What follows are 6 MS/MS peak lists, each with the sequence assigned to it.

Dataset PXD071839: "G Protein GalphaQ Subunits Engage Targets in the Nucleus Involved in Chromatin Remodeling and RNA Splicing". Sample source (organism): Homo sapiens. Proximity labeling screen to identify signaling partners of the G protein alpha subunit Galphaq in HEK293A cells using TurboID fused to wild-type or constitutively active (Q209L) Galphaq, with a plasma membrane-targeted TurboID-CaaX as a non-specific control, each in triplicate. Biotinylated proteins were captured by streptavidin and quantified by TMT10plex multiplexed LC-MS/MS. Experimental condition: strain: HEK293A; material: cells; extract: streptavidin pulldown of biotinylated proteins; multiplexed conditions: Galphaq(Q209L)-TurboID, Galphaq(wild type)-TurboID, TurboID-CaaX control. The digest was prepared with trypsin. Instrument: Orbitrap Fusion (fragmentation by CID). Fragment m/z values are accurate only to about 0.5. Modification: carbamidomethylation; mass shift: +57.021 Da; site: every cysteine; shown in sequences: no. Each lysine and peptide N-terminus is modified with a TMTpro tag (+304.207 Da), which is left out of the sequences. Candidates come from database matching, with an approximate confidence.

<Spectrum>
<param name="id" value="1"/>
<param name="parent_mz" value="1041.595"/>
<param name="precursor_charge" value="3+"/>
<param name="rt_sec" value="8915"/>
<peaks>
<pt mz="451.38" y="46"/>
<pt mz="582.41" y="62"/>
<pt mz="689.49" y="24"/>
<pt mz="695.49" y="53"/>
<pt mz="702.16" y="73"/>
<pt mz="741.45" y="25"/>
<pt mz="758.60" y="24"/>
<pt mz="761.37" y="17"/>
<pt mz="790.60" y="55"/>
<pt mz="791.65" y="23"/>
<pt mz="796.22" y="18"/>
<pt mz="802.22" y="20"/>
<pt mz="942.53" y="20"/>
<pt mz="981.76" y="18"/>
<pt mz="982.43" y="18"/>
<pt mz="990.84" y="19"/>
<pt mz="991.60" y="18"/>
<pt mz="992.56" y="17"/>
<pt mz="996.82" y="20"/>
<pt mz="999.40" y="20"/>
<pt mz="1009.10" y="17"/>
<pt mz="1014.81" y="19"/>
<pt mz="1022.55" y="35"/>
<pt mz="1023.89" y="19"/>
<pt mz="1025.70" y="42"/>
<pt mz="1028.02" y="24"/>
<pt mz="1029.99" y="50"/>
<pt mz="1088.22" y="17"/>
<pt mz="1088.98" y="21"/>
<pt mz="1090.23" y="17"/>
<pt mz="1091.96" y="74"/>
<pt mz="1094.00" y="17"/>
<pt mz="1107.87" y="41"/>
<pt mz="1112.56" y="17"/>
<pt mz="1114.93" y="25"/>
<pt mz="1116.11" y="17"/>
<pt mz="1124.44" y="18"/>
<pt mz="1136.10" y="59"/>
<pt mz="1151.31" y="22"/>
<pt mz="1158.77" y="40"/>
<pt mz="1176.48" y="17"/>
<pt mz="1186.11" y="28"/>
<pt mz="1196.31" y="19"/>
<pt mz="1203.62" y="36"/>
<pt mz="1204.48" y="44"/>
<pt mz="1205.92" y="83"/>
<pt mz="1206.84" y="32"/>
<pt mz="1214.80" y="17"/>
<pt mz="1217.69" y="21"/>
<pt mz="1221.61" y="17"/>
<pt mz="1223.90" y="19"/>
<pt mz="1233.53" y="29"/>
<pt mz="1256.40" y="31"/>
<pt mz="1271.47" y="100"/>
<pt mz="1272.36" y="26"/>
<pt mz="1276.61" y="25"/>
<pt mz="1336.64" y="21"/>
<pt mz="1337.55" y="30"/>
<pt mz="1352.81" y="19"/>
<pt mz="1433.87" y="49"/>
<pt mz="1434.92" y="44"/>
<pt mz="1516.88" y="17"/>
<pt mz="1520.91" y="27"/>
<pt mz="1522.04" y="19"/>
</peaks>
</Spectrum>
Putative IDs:
#1 SIALTPQVCGALSSPQWITLLMK (prob. 0.90)
Molecular formula: C129[13C]14H238N30[15N]4O38S2
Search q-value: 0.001
Source protein: E3 ubiquitin-protein ligase HERC2 (HERC2, O95714)
Protein positions: 2032-2054
Species: Homo sapiens
Order taken from the database: S1-L4, T5-A11, P15-W17, T19-L20
Ions assigned: 451.38 = y1+, 582.41 = y2+, 695.49 = y3+, 1022.55 = y6+, 1433.87 = y9+, 1520.91 = y10+, 1217.69 = y19++, 689.49 = b4+, 702.16 = b11++, 758.60 = b12++, 802.22 = b13++, 1107.87 = b18++, 1214.80 = b20++, 1271.47 = b21++, 1205.92 = b20-H2O++, 790.60 = b5+ or y4-H2O+, 1434.92 = y9+ iso1, 1522.04 = y10+ iso1

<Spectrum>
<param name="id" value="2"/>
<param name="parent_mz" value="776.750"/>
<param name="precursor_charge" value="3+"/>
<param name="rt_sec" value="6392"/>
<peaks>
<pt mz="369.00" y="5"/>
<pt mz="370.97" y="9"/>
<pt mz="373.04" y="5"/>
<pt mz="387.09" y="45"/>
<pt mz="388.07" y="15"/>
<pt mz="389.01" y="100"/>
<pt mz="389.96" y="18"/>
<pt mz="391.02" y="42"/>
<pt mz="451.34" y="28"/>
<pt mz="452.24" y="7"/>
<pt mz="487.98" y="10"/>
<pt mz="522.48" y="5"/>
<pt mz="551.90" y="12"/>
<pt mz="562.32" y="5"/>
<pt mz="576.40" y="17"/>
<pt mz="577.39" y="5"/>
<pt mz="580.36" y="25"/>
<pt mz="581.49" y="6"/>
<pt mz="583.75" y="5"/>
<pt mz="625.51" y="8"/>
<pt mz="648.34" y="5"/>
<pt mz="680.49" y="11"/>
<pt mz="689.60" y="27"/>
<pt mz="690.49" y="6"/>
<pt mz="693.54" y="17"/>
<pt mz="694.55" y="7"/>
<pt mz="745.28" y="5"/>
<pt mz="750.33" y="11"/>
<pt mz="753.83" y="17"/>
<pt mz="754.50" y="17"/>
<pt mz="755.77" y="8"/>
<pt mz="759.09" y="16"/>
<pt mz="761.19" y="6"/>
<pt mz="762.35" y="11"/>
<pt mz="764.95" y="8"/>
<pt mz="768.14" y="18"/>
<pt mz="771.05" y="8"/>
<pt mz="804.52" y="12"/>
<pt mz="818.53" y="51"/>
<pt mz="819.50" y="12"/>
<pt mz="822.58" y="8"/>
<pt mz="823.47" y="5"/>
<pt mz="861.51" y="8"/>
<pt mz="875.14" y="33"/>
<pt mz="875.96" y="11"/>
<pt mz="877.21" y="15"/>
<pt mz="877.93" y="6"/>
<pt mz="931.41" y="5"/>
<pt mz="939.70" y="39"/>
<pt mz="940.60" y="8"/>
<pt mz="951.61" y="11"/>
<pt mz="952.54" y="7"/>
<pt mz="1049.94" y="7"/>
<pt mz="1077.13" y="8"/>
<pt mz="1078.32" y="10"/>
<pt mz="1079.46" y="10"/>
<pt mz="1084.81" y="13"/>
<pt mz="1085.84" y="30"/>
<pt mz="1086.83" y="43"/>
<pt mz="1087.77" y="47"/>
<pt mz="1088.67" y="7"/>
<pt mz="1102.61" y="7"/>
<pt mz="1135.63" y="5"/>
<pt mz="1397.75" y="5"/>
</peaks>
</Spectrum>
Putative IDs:
#1 RDPTAEQFQEELEK (prob. 0.99)
Molecular formula: C89[13C]14H164N22[15N]4O34
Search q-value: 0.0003
Source protein: Caspase-14 (CASP14, P31944)
Protein positions: 54-67
Species: Homo sapiens
Order taken from the database: R1-D2, P3-E6
Ions assigned: 451.34 = y1+, 580.36 = y2+, 693.54 = y3+, 822.58 = y4+, 951.61 = y5+, 1079.46 = y6+, 877.21 = y12++, 576.40 = b2+, 487.98 = b6++, 1102.61 = b7+, 551.90 = b7++, 625.51 = b8++, 689.60 = b9++, 753.83 = b10++, 818.53 = b11++, 875.14 = b12++, 939.70 = b13++, 562.32 = y2-H2O+, 804.52 = y4-H2O+, 680.49 = b9-H2O++, 771.05 = prec-H2O+++, 452.24 = y1+ iso1, 577.39 = b2+ iso1, 581.49 = y2+ iso1, 694.55 = y3+ iso1, 952.54 = y5+ iso1

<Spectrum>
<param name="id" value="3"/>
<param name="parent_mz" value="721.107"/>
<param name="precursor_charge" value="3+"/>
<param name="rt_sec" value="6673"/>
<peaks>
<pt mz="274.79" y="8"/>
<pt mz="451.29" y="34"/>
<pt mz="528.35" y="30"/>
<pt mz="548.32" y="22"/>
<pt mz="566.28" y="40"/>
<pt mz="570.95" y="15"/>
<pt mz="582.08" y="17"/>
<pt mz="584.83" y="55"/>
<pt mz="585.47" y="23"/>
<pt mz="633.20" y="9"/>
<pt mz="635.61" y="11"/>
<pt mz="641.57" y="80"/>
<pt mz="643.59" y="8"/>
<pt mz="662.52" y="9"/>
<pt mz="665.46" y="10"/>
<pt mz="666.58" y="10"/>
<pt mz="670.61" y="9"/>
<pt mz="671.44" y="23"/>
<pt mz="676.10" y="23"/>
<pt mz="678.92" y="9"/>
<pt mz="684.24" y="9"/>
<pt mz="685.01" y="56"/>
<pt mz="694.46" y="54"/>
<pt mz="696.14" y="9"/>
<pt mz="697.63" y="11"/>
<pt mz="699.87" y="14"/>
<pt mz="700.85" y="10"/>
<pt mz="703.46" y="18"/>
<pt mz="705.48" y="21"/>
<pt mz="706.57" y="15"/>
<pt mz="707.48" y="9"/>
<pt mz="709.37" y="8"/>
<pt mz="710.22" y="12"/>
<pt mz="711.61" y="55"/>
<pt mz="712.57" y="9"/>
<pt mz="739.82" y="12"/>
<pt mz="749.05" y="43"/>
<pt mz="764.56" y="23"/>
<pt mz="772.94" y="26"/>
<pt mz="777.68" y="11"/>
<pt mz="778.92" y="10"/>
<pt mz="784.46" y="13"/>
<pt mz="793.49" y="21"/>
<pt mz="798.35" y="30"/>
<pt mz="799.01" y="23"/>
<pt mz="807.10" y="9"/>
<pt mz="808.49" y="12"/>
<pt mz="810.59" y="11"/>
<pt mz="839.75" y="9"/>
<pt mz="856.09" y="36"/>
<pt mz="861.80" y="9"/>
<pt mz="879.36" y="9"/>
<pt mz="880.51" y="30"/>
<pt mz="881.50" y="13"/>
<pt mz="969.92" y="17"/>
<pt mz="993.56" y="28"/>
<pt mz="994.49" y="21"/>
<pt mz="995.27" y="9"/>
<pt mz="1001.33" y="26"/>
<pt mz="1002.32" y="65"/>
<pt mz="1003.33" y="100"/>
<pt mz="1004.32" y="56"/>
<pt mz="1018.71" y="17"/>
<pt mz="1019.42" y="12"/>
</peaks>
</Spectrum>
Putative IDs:
#1 KGNFILSAGVDK (prob. 0.99)
Molecular formula: C80[13C]21H168N18[15N]6O26
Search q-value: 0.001
Source protein: F-box-like/WD repeat-containing protein TBL1XR1 (TBL1XR1, Q9BZK7)
Protein positions: 277-288
Species: Homo sapiens
Order taken from the database: K1-F4, A8-G9
Ions assigned: 451.29 = y1+, 566.28 = y2+, 665.46 = y3+, 793.49 = y5+, 993.56 = y7+, 528.35 = b4++, 584.83 = b5++, 641.57 = b6++, 749.05 = b9++, 798.35 = b10++, 856.09 = b11++, 548.32 = y2-H2O+, 711.61 = b8-H2O++, 880.51 = y6+ or a3+, 994.49 = y7+ iso1

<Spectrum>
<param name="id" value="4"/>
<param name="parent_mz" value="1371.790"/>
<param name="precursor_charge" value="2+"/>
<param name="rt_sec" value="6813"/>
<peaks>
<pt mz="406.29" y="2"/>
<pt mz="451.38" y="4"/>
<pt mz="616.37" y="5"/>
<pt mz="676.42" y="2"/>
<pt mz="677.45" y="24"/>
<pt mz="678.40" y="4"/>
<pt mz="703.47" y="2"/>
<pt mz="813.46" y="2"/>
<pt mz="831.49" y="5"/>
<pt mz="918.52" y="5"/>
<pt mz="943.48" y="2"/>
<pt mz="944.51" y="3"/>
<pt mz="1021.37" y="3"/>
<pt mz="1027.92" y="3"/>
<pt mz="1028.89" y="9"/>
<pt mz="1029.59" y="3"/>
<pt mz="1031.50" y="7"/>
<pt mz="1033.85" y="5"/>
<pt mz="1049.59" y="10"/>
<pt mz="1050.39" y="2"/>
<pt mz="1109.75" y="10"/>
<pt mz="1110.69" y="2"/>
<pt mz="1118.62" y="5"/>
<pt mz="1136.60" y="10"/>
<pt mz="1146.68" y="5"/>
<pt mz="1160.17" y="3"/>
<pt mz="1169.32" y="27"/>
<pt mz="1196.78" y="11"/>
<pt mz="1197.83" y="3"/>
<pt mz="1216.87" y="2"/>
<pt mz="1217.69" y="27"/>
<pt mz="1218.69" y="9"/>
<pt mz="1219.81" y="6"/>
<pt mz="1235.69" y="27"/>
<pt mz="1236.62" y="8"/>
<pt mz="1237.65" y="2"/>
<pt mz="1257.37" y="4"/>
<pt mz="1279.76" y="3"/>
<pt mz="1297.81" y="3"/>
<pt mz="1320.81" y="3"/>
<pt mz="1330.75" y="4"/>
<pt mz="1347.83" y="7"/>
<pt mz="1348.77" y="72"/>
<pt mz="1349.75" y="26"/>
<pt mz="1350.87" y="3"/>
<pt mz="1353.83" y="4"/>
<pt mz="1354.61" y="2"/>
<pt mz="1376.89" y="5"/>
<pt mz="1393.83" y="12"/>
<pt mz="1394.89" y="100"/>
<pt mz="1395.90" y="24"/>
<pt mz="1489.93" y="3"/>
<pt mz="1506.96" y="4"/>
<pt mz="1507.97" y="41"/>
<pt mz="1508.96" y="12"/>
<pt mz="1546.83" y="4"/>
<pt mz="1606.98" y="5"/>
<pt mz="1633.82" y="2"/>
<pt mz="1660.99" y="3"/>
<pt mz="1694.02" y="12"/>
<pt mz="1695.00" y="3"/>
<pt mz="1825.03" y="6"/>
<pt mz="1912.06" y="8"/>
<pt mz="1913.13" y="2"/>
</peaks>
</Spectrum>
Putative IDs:
#1 TPLSQSMSVLPTSKPEK (prob. 0.99)
Molecular formula: C103[13C]21H211N23[15N]6O36S
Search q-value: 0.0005
Source protein: Rab11 family-interacting protein 1 (RAB11FIP1, Q6WKZ4)
Protein positions: 229-245
Species: Homo sapiens
Order taken from the database: P2-L3, P15-E16
Ions assigned: 451.38 = y1+, 677.45 = y3+, 1109.75 = y4+, 1196.78 = y5+, 1297.81 = y6+, 1394.89 = y7+, 1507.97 = y8+, 1606.98 = y9+, 1694.02 = y10+, 1825.03 = y11+, 1912.06 = y12+, 1169.32 = y16++, 406.29 = b1+, 616.37 = b3+, 703.47 = b4+, 831.49 = b5+, 918.52 = b6+, 1049.59 = b7+, 1136.60 = b8+, 1235.69 = b9+, 1348.77 = b10+, 1546.83 = b12+, 1633.82 = b13+, 1146.68 = b16++, 1279.76 = y6-H2O+, 1376.89 = y7-H2O+, 1489.93 = y8-H2O+, 1160.17 = y16-H2O++, 813.46 = b5-H2O+, 1031.50 = b7-H2O+, 1118.62 = b8-H2O+, 1217.69 = b9-H2O+, 1330.75 = b10-H2O+, 1320.81 = a10+, 678.40 = y3+ iso1, 1110.69 = y4+ iso1, 1197.83 = y5+ iso1, 1236.62 = b9+ iso1, 1349.75 = b10+ iso1, 1395.90 = y7+ iso1, 1508.96 = y8+ iso1, 1695.00 = y10+ iso1, 1913.13 = y12+ iso1

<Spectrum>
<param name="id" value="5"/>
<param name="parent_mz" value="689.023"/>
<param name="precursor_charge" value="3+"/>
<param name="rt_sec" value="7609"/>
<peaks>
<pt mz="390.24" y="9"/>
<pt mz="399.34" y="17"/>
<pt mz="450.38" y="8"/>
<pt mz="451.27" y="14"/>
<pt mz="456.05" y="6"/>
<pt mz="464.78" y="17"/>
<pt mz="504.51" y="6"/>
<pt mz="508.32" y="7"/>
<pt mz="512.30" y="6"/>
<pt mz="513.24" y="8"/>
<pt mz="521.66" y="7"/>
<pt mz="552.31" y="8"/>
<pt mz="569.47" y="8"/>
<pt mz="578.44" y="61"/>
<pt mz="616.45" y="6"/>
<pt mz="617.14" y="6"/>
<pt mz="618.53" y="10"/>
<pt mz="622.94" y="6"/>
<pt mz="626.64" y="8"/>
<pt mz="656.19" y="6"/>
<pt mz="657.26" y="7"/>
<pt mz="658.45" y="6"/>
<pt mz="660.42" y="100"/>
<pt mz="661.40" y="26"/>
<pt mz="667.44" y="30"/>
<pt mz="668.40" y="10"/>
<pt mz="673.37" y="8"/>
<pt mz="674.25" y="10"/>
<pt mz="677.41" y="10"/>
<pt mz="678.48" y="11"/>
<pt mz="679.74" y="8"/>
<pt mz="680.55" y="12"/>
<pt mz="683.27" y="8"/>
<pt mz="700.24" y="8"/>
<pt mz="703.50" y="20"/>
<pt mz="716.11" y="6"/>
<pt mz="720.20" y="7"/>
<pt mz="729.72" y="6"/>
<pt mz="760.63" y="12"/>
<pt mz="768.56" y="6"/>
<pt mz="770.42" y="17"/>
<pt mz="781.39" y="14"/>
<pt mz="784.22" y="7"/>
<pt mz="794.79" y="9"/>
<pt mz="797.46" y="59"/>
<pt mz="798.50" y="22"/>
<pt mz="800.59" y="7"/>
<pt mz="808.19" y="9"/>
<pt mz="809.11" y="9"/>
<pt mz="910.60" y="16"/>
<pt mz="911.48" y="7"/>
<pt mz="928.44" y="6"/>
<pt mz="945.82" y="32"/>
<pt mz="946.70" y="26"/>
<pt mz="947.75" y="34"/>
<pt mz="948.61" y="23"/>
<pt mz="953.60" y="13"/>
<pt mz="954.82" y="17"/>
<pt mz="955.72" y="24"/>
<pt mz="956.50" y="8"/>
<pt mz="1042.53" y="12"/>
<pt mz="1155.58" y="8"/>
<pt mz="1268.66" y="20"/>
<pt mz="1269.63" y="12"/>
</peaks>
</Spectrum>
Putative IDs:
#1 SCDNFNLLHPIFQR (prob. 0.99)
Molecular formula: C86[13C]7H142N24[15N]2O25S
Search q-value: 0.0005
Source protein: Bridge-like lipid transfer protein family member 3B (BLTP3B, A0JNW5)
Protein positions: 646-659
Species: Homo sapiens
Order taken from the database: S1-C2, P10-I11, F12-Q13
Ions assigned: 450.38 = y3+, 660.42 = y5+, 797.46 = y6+, 399.34 = y6++, 910.60 = y7+, 456.05 = y7++, 512.30 = y8++, 700.24 = y11++, 552.31 = b2+, 667.44 = b3+, 781.39 = b4+, 928.44 = b5+, 464.78 = b5++, 1042.53 = b6+, 1155.58 = b7+, 578.44 = b7++, 1268.66 = b8+, 703.50 = b9++, 945.82 = b13++, 569.47 = y9++ or b7-H2O++, 661.40 = y5+ iso1, 668.40 = b3+ iso1, 798.50 = y6+ iso1, 1269.63 = b8+ iso1

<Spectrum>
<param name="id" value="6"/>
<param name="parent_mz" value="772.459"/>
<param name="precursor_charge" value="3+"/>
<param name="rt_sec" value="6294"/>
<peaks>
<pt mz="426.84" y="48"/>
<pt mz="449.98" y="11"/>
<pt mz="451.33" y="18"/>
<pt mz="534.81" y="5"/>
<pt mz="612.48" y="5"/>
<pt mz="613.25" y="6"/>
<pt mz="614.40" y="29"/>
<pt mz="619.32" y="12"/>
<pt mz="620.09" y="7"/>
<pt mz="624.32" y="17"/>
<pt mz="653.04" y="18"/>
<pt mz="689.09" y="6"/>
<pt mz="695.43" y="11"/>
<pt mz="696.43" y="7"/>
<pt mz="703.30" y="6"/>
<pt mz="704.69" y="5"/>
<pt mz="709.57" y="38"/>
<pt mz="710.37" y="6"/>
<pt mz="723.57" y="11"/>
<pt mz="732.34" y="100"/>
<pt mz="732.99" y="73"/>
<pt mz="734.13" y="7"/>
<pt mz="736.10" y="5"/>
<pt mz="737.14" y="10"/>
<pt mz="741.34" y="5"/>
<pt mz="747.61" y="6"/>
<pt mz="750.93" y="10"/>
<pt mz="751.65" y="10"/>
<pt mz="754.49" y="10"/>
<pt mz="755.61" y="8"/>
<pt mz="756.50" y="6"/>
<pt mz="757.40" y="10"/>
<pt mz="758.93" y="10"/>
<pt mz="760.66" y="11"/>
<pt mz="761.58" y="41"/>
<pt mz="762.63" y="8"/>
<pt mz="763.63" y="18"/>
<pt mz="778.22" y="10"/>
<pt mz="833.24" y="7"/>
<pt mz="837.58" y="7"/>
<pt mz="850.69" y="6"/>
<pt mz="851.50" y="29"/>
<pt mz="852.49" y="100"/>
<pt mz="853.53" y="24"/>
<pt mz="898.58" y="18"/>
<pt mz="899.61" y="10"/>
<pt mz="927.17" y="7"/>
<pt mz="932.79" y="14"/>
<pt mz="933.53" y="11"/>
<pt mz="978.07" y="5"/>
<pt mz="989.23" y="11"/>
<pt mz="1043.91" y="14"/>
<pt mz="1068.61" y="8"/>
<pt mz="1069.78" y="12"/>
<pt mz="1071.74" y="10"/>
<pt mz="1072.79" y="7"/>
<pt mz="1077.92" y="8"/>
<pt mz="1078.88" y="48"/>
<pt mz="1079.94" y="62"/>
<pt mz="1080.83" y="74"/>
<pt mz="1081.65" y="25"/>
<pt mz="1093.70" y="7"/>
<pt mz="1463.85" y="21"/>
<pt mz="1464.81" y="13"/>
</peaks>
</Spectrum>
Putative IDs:
#1 KDPQGLGLHFYK (prob. 0.99)
Molecular formula: C90[13C]21H174N20[15N]6O26
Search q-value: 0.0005
Source protein: Nuclear pore complex protein Nup155 (NUP155, O75694)
Protein positions: 940-951
Species: Homo sapiens
Order taken from the database: K1-D2, P3-L6
Ions assigned: 451.33 = y1+, 614.40 = y2+, 761.58 = y3+, 898.58 = y4+, 449.98 = y4++, 1068.61 = y6+, 534.81 = y6++, 1463.85 = y10+, 732.34 = y10++, 852.49 = b2+, 426.84 = b2++, 624.32 = b6++, 653.04 = b7++, 778.22 = b9++, 851.50 = b10++, 709.57 = a1+ or b8++, 762.63 = y3+ iso1, 853.53 = b2+ iso1, 899.61 = y4+ iso1, 1464.81 = y10+ iso1